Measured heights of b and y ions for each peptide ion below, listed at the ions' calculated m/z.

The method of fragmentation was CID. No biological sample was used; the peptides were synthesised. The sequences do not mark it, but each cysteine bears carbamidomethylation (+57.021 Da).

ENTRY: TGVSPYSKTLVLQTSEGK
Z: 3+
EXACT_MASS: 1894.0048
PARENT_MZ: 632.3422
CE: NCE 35
819.441 [100] = y15++
567.314 [78] = b11++
623.856 [74] = b12++
775.925 [69] = y14++
649.315 [67] = y6+
762.399 [58] = y7+
521.257 [47] = y5+
861.468 [45] = y8+
738.409 [41] = b14++
420.209 [31] = y4+
517.779 [29] = b10++
1034.552 [23] = b10+
846.446 [23] = b16++
687.885 [23] = b13++
868.975 [20] = y16++
381.703 [18] = y7++
781.925 [18] = b15++
1133.620 [18] = b11+
345.177 [14] = b4+
431.237 [13] = y8++
820.420 [12] = b8+
605.293 [12] = b6+
333.177 [11] = y3+
258.145 [8] = b3+
874.957 [8] = b17++
602.351 [7] = y11++
204.134 [7] = y2+
692.325 [6] = b7+
442.230 [6] = b5+
1246.704 [5] = b12+
325.161 [5] = y6++
921.468 [5] = b9+
461.237 [5] = b9++
261.132 [3] = y5++
974.552 [3] = y9+
210.608 [1] = y4++
1075.599 [1] = y10+

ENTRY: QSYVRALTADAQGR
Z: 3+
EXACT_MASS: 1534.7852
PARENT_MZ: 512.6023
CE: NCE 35
718.348 [100] = y7+
546.263 [91] = y5+
617.300 [88] = y6+
495.772 [85] = b9++
660.855 [78] = y12++
451.738 [76] = y9++
431.236 [76] = y4+
478.230 [65] = b4+
704.371 [52] = y13++
360.199 [49] = y3+
529.789 [33] = y10++
460.253 [29] = b8++
579.323 [29] = y11++
359.678 [27] = y7++
309.154 [25] = y6++
216.098 [21] = b2+
216.122 [21] = y4++
705.368 [18] = b6+
902.469 [18] = y9+
175.119 [17] = y1+
553.285 [17] = b10++
273.635 [12] = y5++
232.140 [12] = y2+
409.730 [11] = b7++
588.804 [10] = b11++
681.344 [9] = b13++
379.161 [8] = b3+
818.452 [7] = b7+
416.220 [5] = y8++
353.188 [4] = b6++
831.432 [3] = y8+
634.331 [3] = b5+
919.500 [1] = b8+
1105.564 [1] = b10+
1304.659 [1] = b12+

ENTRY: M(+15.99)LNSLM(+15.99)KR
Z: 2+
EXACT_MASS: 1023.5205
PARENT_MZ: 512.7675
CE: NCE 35
764.408 [100] = y6+
650.365 [58] = y5+
439.250 [44] = y7++
877.492 [41] = y7+
450.249 [41] = y3+
175.119 [36] = y1+
382.708 [35] = y6++
563.333 [30] = y4+
375.170 [27] = b3+
261.127 [27] = b2+
425.712 [23] = b7++
303.214 [20] = y2+
850.416 [19] = b7+
722.321 [16] = b6+
462.202 [11] = b4+
575.286 [7] = b5+
282.170 [5] = y4++

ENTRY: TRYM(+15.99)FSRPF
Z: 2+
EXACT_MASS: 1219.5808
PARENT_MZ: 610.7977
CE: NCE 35
479.732 [100] = b7++
263.139 [31] = y2+
963.439 [19] = y7+
506.272 [19] = y4+
528.258 [16] = b8++
653.341 [10] = y5+
258.156 [9] = b2+
802.355 [7] = b6+
560.274 [6] = y8++
568.255 [5] = b4+
419.240 [5] = y3+
715.323 [4] = b5+
800.376 [4] = y6+
421.219 [4] = b3+
958.456 [3] = b7+
482.223 [3] = y7++
327.174 [2] = y5++
358.165 [1] = b5++
1055.509 [1] = b8+
400.692 [1] = y6++

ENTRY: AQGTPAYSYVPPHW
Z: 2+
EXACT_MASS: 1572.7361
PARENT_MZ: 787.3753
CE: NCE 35
536.262 [100] = y4+
1038.489 [46] = b10+
1216.579 [33] = y10+
751.857 [10] = y13++
885.425 [9] = y7+
342.156 [9] = y2+
635.330 [7] = y5+
687.828 [6] = y12++
608.793 [6] = y10++
1374.648 [5] = y12+
689.325 [5] = b7+
358.172 [5] = b4+
1048.489 [5] = y8+
776.357 [4] = b8+
685.330 [3] = b13++
939.421 [2] = b9+
798.393 [2] = y6+
659.317 [2] = y11++
439.209 [2] = y3+
526.262 [2] = b6+
560.267 [1] = y9++
1232.595 [1] = b12+
1119.526 [1] = y9+
1317.626 [1] = y11+
443.216 [1] = y7++
455.225 [1] = b5+
257.124 [1] = b3+
1135.542 [1] = b11+

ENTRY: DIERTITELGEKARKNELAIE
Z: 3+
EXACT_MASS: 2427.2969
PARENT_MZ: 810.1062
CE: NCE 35
1084.587 [100] = b19++
958.484 [73] = b8+
1049.069 [68] = b18++
992.527 [56] = b17++
735.917 [42] = y13++
728.394 [34] = b6+
728.886 [24] = b13++
1257.632 [24] = b11+
1071.568 [21] = b9+
870.984 [18] = b15++
679.375 [17] = y12++
586.343 [14] = y10++
1043.584 [12] = y9+
928.005 [12] = b16++
1128.589 [12] = b10+
514.262 [11] = b4+
688.351 [9] = y6+
1141.129 [9] = b20++
1036.079 [9] = y18++
972.547 [9] = y8+
829.441 [8] = b7+
261.145 [7] = y2+
650.865 [6] = y11++
850.963 [5] = y15++
907.505 [5] = y16++
629.320 [5] = b11++
1171.679 [4] = y10+
615.310 [4] = b5+
445.266 [4] = y4+
1100.600 [4] = y19++
536.288 [4] = b9++
522.296 [3] = y9++
574.308 [3] = y5+
564.798 [3] = b10++
479.746 [3] = b8++
693.367 [3] = b12++
1357.743 [3] = y12+
1385.727 [2] = b12+
800.439 [2] = y14++
816.446 [2] = y7+
486.777 [2] = y8++
332.182 [2] = y3+
358.161 [2] = b3+
415.224 [1] = b7++
1300.722 [1] = y11+
308.158 [1] = b5++
229.118 [1] = b2+
1470.828 [1] = y13+
1700.918 [1] = y15+
1456.764 [1] = b13+
1612.865 [1] = b14+
806.936 [1] = b14++
1599.870 [1] = y14+

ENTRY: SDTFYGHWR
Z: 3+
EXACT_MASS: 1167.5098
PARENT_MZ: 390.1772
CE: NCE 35
483.733 [100] = y7++
433.209 [32] = y6++
203.066 [29] = b2+
359.675 [16] = y5++
541.246 [13] = y8++
175.119 [10] = y1+
361.198 [6] = y2+
304.114 [5] = b3+
249.632 [3] = y3++
278.143 [2] = y4++
718.342 [2] = y5+
498.257 [1] = y3+
404.667 [1] = b7++
614.246 [1] = b5+
497.706 [1] = b8++
451.182 [1] = b4+
671.267 [1] = b6+
181.103 [1] = y2++

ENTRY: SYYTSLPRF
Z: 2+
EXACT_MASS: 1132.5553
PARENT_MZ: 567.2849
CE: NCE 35
419.240 [100] = y3+
883.467 [73] = y7+
720.404 [60] = y6+
619.356 [53] = y5+
532.324 [42] = y4+
715.330 [33] = b6+
442.237 [30] = y7++
251.103 [29] = b2+
515.214 [24] = b4+
414.166 [21] = b3+
484.745 [10] = b8++
602.246 [10] = b5+
968.484 [5] = b8+
322.187 [3] = y2+
812.383 [1] = b7+
166.086 [1] = y1+
523.769 [1] = y8++
310.182 [1] = y5++
360.706 [1] = y6++
1046.531 [1] = y8+